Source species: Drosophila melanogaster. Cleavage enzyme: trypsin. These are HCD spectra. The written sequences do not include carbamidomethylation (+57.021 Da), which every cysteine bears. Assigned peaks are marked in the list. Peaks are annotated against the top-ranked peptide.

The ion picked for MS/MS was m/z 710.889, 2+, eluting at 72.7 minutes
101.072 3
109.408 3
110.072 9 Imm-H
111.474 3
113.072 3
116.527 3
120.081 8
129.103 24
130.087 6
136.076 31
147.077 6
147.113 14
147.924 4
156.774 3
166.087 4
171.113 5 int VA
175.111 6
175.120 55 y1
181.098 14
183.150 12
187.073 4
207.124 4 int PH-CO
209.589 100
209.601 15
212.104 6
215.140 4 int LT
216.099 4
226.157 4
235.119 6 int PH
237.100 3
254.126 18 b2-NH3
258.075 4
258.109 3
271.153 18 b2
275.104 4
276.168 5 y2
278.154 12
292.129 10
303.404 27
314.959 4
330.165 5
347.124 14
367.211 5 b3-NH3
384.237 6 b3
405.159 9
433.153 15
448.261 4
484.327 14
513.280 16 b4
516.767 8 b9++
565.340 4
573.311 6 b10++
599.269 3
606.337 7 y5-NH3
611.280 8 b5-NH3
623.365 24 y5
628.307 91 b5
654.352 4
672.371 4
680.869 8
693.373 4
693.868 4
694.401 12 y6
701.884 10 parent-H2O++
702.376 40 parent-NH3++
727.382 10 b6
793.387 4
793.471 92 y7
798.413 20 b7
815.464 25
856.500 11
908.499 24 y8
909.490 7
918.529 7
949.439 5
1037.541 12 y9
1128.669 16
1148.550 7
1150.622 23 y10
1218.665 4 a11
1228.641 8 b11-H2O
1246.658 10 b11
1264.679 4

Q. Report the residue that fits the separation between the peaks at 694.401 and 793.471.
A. Measured gap 99.070 versus residue mass 99.068: a match to valine (V).

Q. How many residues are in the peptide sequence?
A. 12 residues in total.

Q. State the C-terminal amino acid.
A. Arginine (R)

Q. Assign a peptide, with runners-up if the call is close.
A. NRLEDVAPHLTR (0.99)

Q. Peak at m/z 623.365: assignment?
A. You are looking at y5 at m/z 623.365, which corresponds to the last 5 residues (PHLTR), charge 1+.

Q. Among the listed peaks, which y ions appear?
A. y1, y2, y5, y6, y7, y8, y9 and y10.